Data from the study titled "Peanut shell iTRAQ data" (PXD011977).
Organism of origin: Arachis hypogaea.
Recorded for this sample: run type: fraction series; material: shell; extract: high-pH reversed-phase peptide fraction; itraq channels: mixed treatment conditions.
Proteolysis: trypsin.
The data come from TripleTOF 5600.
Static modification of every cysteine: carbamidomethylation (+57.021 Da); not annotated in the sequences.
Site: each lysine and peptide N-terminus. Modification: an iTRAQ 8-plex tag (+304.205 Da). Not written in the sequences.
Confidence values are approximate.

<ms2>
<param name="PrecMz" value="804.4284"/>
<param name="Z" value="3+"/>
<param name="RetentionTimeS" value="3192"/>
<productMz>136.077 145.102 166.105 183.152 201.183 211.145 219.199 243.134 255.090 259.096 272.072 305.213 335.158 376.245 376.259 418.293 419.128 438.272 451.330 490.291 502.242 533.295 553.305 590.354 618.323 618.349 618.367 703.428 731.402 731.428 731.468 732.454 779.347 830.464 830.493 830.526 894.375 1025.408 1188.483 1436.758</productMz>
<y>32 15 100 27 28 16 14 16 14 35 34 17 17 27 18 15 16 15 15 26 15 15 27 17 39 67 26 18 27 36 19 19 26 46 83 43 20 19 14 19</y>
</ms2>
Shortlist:
#1 ANQLVPLLNDAGAIANNSAQL	90%
Chemical formula: C97[13C]7H175N30[15N]O34
Calculated mass: 2410.3123 Da
Matched intensity: 27%
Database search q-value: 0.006
Stretches of unproven order: P6-L21
Fragment matches:
b1 376.245
b2 490.291
b3 618.349
b4 731.428
b5 830.493
y2-NH3 243.134
a3 590.354
a4 703.428